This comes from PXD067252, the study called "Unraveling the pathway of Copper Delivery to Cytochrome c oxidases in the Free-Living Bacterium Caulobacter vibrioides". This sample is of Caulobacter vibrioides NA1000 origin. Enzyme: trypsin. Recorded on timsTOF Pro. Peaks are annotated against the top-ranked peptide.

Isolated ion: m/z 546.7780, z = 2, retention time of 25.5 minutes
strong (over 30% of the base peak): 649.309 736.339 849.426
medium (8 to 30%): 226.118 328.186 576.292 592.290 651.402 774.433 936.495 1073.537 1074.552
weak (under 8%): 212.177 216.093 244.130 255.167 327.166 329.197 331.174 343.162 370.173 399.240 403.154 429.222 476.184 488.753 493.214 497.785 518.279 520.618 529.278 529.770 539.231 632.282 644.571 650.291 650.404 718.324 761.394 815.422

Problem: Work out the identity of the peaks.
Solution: 493.214 y4 | 592.290 y5 | 649.309 y6 | 736.339 y7 | 849.426 y8 | 244.130 b3 | 476.184 y4-NH3 | 632.282 y6-NH3 | 718.324 y7-H2O | 226.118 b3-H2O

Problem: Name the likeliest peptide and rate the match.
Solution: GSVLSGVSAC[+57.0215]R, probability 0.99